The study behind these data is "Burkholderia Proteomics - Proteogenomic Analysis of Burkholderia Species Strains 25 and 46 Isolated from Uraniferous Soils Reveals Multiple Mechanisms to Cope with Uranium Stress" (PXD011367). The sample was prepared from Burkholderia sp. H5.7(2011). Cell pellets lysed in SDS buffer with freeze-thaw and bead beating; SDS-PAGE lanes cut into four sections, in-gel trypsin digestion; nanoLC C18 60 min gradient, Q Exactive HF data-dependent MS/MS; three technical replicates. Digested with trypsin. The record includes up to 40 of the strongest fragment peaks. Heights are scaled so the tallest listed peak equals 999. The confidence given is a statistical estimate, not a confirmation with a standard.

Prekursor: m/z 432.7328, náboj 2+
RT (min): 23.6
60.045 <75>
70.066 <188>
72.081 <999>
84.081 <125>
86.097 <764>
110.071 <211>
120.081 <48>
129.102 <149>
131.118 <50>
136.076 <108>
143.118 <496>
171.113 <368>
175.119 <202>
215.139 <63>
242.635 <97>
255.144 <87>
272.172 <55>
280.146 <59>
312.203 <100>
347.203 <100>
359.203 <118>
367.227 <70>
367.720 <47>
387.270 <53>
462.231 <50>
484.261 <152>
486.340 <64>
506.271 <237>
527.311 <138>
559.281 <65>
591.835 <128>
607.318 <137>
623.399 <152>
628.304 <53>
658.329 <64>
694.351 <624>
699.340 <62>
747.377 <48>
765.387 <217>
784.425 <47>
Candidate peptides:
- VASTFSPR, confident, 99%
Modifications: none | Molecular formula: C38H61N11O12 | Precursor mass error: +1.1 ppm | Bonds covered: 6 of 7
Fragment assignments: imm. V 72.081, y6 694.351, a2 143.118, b2 171.113, y7 765.387, y1 175.119, imm. P 70.066, y5 607.318, y3 359.203, y2-NH3 255.144, imm. S 60.045, y2 272.172, imm. F 120.081, y7-H2O 747.377